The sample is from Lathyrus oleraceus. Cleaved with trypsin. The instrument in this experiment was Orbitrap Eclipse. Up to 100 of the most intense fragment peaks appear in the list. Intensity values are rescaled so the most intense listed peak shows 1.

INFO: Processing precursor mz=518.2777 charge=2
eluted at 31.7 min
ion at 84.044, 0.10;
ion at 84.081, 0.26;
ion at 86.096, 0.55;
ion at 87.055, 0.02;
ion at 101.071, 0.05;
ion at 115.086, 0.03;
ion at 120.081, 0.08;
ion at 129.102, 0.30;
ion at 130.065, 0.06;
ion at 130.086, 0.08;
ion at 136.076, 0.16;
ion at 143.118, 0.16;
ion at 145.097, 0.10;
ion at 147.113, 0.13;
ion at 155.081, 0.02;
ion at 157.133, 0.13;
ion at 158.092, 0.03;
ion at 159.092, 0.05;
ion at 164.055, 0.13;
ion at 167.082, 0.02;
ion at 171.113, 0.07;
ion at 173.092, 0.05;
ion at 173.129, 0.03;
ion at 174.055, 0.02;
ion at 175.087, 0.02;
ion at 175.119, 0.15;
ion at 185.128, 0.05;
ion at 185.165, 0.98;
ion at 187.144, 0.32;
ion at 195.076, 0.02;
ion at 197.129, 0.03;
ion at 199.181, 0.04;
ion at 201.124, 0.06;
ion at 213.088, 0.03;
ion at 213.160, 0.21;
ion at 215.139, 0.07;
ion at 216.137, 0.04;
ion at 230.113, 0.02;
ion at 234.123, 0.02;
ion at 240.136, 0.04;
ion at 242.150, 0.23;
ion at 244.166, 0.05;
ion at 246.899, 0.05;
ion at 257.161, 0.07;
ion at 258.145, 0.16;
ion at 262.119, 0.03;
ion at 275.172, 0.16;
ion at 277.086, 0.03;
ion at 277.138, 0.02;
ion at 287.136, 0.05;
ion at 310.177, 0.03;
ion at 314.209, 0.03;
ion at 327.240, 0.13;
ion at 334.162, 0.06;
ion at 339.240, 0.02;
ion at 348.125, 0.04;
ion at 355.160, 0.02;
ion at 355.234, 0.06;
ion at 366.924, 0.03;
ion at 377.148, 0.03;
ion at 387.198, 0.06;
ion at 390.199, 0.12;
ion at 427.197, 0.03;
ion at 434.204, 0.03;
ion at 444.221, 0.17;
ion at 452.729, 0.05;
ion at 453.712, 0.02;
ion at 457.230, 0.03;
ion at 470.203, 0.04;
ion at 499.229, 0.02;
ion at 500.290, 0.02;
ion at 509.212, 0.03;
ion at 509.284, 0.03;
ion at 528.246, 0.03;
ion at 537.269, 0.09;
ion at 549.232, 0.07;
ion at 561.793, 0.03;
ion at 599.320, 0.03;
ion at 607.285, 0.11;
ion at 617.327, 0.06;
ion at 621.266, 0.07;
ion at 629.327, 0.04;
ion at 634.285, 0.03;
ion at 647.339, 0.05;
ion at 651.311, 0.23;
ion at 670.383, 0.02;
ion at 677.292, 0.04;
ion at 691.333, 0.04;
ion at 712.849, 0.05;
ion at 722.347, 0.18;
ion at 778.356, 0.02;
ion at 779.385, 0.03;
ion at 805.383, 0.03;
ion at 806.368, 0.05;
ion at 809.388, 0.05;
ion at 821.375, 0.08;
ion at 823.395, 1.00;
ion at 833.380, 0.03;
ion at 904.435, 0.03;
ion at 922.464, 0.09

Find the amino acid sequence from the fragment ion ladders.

The neutral mass of the precursor (m/z 518.2777, 2+) is 1034.541 Da.

y series read C-terminus first; origin at water plus a proton (19.018):
y1 147.113: +128.095 = K
y2 275.172: +128.059 = Q
y3 390.199: +115.027 = D
y4 537.269: +147.070 = F
y5 651.311: +114.042 = N
y6 722.347: +71.036 = A
y7 823.395: +101.048 = T
y8 922.464: +99.069 = V
What is left from the last y ion to MH+: 113.08 = L/I

b series, read from the N-terminus, beginning at a proton (1.007):
b2 213.160: +212.153 = a gap, perhaps L/I + V
b3 314.209: +101.049 = T

Peptide match LVTANFDQK; calc. mass 1034.540 Da. The masses do not tell L from I, so that choice is not read from the ladders.

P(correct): 0.99
Assignments:
- 84.044: imm Q-NH3
- 84.081: imm K-NH3
- 86.096: imm L/I
- 87.055: imm N
- 101.071: imm Q
- 120.081: imm F
- 129.102: y1-H2O+
- 130.086: y1-NH3+
- 145.097: internal TA-CO
- 147.113: y1+
- 155.081: internal TA-H2O
- 173.092: internal TA
- 173.129: internal VT-CO
- 185.165: a2+
- 201.124: internal VT
- 213.160: b2+
- 234.123: internal NF-CO
- 257.161: y2-H2O+
- 258.145: y2-NH3+
- 262.119: internal NF
- 275.172: y2+
- 287.136: internal TAN
- 314.209: b3+
- 377.148: internal NFD
- 390.199: y3+
- 434.204: internal TANF
- 452.729: y8-H2O++
- 537.269: y4+
- 629.327: b6-NH3+
- 634.285: y5-NH3+
- 651.311: y5+
- 722.347: y6+
- 805.383: y7-H2O+
- 806.368: y7-NH3+
- 823.395: y7+
- 922.464: y8+